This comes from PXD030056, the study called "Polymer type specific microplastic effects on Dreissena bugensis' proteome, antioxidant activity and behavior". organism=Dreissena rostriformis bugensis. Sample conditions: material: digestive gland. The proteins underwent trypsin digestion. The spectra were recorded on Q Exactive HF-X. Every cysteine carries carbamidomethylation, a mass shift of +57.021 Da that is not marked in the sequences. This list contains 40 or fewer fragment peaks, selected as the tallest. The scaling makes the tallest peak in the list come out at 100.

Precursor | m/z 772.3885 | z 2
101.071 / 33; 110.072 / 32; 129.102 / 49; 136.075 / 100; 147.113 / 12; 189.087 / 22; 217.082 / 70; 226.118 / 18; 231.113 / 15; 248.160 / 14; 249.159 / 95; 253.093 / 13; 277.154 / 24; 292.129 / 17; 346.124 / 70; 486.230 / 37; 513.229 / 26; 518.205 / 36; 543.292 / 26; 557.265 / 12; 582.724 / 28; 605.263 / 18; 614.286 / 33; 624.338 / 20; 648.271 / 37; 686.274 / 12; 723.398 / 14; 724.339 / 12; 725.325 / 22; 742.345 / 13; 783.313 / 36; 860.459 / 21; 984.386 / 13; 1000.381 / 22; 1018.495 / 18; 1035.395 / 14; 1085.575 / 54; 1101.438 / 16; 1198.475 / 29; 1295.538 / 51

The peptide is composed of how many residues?
It contains 13 residues.

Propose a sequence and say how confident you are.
{"SEELPQHVFTQTK": "99%"}

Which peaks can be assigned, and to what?
  147.113 y1
  248.160 y2
  624.338 y5
  723.398 y6
  860.459 y7
  1085.575 y9
  543.292 y9^2
  217.082 b2
  346.124 b3
  129.102 y1-18
  189.087 a2
  101.071 Imm-Q
  110.072 Imm-H